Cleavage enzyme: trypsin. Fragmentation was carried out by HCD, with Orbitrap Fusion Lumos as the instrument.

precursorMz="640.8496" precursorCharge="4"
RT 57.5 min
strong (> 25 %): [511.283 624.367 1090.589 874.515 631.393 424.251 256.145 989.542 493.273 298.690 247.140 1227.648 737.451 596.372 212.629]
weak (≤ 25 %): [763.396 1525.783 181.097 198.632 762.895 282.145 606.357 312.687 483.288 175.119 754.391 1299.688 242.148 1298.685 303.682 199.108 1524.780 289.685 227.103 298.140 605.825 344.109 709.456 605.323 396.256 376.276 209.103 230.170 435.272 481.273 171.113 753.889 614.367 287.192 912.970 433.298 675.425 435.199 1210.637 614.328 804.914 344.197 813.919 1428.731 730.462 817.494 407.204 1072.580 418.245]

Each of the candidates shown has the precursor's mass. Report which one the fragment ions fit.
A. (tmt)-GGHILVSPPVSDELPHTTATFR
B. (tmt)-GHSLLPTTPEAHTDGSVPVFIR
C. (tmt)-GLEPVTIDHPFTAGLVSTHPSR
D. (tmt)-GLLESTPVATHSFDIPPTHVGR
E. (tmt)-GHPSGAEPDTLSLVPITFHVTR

B = (tmt)-GHSLLPTTPEAHTDGSVPVFIR. A count of matched b and y ions gives 3 for A, 21 for B, 3 for C, 2 for D and 4 for E.

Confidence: near certain, 99%
Fragment annotation: internal PT-CO at 171.113, y1 at 175.119, internal PT-H2O at 181.097, internal PT at 199.108, internal AH at 209.103, b2++ at 212.629, internal PE at 227.103, intact tag at 230.170, b3-H2O++ at 247.140, b3++ at 256.145, b1 at 287.192, internal PEA at 298.140, b4-H2O++ at 303.682, b4++ at 312.687, internal PVF at 344.197, a2 at 396.256, y3-NH3 at 418.245, b2 at 424.251, internal PEAH at 435.199, y3 at 435.272, a3 at 483.288, b3-H2O at 493.273, b3 at 511.283, a4 at 596.372, y11-H2O++ at 605.323, y11-H2O++ 13C at 605.825, b4-H2O at 606.357, y11++ at 614.328, y5-NH3 at 614.367, b4 at 624.367, y5 at 631.393, a5 at 709.456, y6 at 730.462, b5 at 737.451, y14-H2O++ at 753.889, y14-H2O++ 13C at 754.391, y14++ at 762.895, y14++ 13C at 763.396, y7 at 817.494, y8 at 874.515, y9 at 989.542, y10-H2O at 1072.580, y10 at 1090.589, y11 at 1227.648, y12 at 1298.685, y12 13C at 1299.688, y14 at 1524.780, y14 13C at 1525.783